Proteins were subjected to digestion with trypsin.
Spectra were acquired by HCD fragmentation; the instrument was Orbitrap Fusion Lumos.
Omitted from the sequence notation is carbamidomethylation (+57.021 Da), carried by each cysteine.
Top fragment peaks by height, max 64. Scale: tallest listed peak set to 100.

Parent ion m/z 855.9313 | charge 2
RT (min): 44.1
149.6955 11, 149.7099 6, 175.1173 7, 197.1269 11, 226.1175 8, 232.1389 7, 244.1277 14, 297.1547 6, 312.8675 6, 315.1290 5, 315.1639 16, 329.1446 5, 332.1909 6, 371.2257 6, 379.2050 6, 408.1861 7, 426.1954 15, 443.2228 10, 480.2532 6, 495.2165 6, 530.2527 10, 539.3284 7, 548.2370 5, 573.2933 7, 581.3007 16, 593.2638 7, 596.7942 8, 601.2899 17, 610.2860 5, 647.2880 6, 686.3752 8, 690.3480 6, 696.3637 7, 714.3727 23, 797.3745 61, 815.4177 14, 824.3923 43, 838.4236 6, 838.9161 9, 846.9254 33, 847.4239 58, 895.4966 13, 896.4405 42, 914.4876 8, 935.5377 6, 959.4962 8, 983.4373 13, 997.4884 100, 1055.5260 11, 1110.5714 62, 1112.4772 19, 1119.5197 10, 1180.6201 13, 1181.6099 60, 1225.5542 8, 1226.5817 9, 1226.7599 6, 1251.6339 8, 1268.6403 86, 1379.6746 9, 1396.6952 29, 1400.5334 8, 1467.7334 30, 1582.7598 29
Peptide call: KDAQSALTVSETTFGR (prob. 0.99)
Calculated mass: 1709.8584 Da; Precursor mass error: -6.1 ppm; Explained intensity: 73%; Cleavages seen: 14 of 15; Measured neutral mass: 1709.848 Da
Identified fragments: 175.1173: y1, 232.1389: y2, 379.2050: y3, 480.2532: y4, 581.3007: y5, 797.3745: y7, 896.4405: y8, 997.4884: y9, 1110.5714: y10, 1181.6099: y11, 1268.6403: y12, 1396.6952: y13, 1467.7334: y14, 1582.7598: y15, 244.1277: b2, 315.1639: b3, 443.2228: b4, 530.2527: b5, 601.2899: b6, 714.3727: b7, 815.4177: b8, 914.4876: b9, 1379.6746: y13-NH3, 226.1175: b2-H2O, 297.1547: b3-H2O, 426.1954: b4-NH3, 696.3637: b7-H2O, 573.2933: a6, 686.3752: a7, 846.9254: parent-H2O++, 847.4239: parent-NH3++, 315.1290: internal DAQ